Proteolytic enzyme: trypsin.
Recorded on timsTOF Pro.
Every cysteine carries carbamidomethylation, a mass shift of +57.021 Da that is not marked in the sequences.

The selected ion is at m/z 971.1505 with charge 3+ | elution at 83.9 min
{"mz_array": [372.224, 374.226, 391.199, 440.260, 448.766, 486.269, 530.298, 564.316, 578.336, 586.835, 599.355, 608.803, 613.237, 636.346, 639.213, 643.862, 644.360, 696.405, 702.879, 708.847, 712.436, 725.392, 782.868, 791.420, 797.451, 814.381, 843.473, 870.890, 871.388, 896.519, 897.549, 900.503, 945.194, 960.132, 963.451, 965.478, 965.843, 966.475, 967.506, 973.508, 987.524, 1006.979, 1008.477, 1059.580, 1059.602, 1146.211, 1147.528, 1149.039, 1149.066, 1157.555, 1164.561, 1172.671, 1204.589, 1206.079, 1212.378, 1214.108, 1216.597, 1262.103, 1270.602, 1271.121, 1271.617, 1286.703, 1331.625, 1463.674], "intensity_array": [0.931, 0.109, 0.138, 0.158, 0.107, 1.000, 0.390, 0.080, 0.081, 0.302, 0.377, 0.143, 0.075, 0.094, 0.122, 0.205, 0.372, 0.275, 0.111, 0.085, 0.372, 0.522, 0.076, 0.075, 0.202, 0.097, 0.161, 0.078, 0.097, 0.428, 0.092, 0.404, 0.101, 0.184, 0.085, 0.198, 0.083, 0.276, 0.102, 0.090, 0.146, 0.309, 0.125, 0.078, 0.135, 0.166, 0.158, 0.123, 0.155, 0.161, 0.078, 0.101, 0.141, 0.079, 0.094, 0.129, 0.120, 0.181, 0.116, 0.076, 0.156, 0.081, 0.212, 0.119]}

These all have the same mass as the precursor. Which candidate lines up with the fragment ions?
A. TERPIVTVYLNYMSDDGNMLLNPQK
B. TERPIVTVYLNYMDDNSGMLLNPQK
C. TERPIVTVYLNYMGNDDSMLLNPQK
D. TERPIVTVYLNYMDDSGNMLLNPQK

Option: B; peptide: TERPIVTVYLNYMDDNSGMLLNPQK.

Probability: 99%
Identified fragments: 372.224 [y3] | 391.199 [YLN internal] | 448.766 [b8^2+] | 486.269 [y4] | 530.298 [b9^2+] | 586.835 [b10^2+] | 599.355 [y5] | 608.803 [y11^2+] | 643.862 [b11^2+] | 696.405 [b6] | 712.436 [y6] | 725.392 [b12^2+] | 797.451 [b7] | 843.473 [y7] | 896.519 [b8] | 900.503 [y8] | 965.478 [prec-NH3^3+] | 987.524 [y9] | 1008.477 [y17^2+] | 1059.580 [b9] | 1149.039 [y20-H2O^2+] | 1172.671 [b10] | 1204.589 [b21-H2O^2+] | 1206.079 [y21-NH3^2+] | 1216.597 [y11] | 1262.103 [b22-NH3^2+] | 1270.602 [b22^2+] | 1286.703 [b11] | 1331.625 [y12]